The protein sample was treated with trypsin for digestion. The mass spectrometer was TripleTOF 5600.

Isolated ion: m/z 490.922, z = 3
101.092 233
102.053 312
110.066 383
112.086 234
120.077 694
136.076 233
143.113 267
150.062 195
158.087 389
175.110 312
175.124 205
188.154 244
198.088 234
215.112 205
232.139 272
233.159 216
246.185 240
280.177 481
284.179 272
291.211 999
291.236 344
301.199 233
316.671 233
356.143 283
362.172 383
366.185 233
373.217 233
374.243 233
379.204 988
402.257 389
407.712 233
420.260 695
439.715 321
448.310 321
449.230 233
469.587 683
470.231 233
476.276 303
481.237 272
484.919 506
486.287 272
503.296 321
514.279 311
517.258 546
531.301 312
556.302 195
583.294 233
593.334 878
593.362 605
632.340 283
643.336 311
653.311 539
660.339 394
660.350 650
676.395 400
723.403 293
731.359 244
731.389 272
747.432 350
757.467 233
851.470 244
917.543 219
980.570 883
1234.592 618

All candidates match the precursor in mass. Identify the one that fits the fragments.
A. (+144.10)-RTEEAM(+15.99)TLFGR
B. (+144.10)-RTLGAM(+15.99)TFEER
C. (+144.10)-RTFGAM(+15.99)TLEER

The peptide is (+144.10)-RTEEAM(+15.99)TLFGR (A). b and y ions matched to peaks: 8 for A, 1 for B and 1 for C.

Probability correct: 99%
Fragment matches: immonium E at 102.05, immonium R-NH3 at 112.09, y2-NH3 at 215.11, y2 at 232.14, y6-NH3^2+ at 362.17, y3 at 379.20, b2 at 402.26, b6^2+ at 439.72, parent-CH4SO^3+ at 469.59, b7-H2O^2+ at 481.24, parent-H2O^3+ at 484.92, a3 at 503.30, b3-NH3 at 514.28, b3 at 531.30, y5 at 593.33, b4 at 660.34, b5 at 731.39